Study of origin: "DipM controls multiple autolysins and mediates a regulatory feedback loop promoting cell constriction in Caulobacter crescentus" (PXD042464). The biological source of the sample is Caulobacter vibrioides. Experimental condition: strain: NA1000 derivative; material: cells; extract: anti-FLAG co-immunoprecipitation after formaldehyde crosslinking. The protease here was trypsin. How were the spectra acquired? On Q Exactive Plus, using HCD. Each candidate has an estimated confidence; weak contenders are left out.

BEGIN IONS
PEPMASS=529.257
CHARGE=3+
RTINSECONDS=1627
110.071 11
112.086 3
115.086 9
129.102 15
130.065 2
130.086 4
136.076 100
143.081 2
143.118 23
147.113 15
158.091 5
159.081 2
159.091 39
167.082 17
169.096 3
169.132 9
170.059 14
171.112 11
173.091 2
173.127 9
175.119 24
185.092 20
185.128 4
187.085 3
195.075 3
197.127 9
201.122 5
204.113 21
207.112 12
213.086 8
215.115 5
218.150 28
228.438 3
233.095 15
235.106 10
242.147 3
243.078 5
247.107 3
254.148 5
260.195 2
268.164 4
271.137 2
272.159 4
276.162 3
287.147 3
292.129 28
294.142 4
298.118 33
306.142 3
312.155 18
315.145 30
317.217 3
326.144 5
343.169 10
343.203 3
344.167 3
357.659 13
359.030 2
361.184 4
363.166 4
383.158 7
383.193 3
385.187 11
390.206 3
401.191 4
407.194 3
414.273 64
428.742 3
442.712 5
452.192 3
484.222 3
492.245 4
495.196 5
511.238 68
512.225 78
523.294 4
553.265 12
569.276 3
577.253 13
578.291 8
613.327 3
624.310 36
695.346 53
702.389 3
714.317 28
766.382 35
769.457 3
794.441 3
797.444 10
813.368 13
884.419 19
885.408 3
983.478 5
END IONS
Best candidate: EMGIATVAVHSEADR (confident)
Mods: none | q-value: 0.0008 | Precursor neutral mass: 1584.749 Da | Order not fixed by the main ion series: E1-I4, A5-T6, S11-E12, A13-D14
Fragment annotation: 110.07 is immonium H | 112.09 is immonium R-NH3 | 158.09 is y1-NH3 | 175.12 is y1 | 233.10 is a2 | 243.08 is b2-H2O | 343.17 is y3-H2O | 357.66 is y6^2+ | 361.18 is y3 | 407.19 is y7^2+ | 442.71 is y8^2+ | 484.22 is b5-H2O | 492.25 is y9^2+ | 569.28 is y11-H2O^2+ | 577.25 is y5 | 578.29 is y11^2+ | 714.32 is y6 | 884.42 is y8 | 983.48 is y9